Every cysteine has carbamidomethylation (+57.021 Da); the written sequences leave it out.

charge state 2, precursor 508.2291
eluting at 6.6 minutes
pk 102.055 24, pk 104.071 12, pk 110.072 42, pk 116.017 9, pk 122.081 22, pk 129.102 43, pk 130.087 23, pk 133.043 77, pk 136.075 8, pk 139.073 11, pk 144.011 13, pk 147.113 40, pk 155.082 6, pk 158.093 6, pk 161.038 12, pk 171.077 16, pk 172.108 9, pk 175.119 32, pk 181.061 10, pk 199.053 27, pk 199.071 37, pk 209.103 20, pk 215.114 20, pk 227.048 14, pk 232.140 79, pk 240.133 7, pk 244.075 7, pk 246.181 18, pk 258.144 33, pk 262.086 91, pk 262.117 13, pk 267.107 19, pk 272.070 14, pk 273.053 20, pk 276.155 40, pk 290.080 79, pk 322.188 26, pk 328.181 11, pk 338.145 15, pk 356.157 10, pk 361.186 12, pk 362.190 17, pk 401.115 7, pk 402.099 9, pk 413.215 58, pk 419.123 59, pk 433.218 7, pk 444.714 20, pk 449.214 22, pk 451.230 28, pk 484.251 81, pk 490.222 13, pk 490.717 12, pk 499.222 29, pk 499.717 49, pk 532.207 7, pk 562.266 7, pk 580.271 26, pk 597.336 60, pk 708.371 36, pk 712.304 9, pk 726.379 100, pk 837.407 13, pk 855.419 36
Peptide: CEEIAHEK
Confidence: high, 99%
PTMs: only the fixed ones
Chemical formula: C41H66N12O16S
Calculated mass: 1014.4440 Da
Error: -0.4 ppm
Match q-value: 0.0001
Measured neutral mass: 1014.444 Da
Stretches of unproven order: none
Fragment annotation: Imm-E (102.06), Imm-H (110.07), y1-H2O (129.10), y1-NH3 (130.09), a1 (133.04), y1 (147.11), AH internal (209.10), y2-H2O (258.14), a2 (262.09), HE internal (267.11), b2-H2O (272.07), y2 (276.16), b2 (290.08), IAH internal (322.19), AHE internal (338.15), b3-H2O (401.12), y3 (413.22), b3 (419.12), EIAH internal (451.23), y4 (484.25), precursor-H2O 2+ (499.22), precursor-NH3 2+ (499.72), b4 (532.21), y5 (597.34), y6-H2O (708.37), y6 (726.38), y7-H2O (837.41), y7 (855.42)

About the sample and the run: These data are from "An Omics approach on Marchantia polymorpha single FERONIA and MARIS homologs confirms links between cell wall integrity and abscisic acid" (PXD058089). The sample was sourced from Marchantia polymorpha. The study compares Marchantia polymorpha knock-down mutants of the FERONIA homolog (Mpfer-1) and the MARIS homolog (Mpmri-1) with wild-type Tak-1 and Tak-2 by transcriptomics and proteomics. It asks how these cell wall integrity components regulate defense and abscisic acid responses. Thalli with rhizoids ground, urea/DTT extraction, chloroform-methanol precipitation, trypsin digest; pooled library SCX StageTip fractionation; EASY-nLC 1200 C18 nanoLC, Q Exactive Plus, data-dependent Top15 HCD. The sample: run type: fraction series; material: thallus with rhizoids; pooled conditions: Tak-1, Tak-2, Mpfer-1, Mpmri-1; extract: strong cation exchange fractionation; fraction: SCX fraction 6. Proteolytic enzyme: trypsin. Which instrument and fragmentation? Q Exactive Plus and HCD.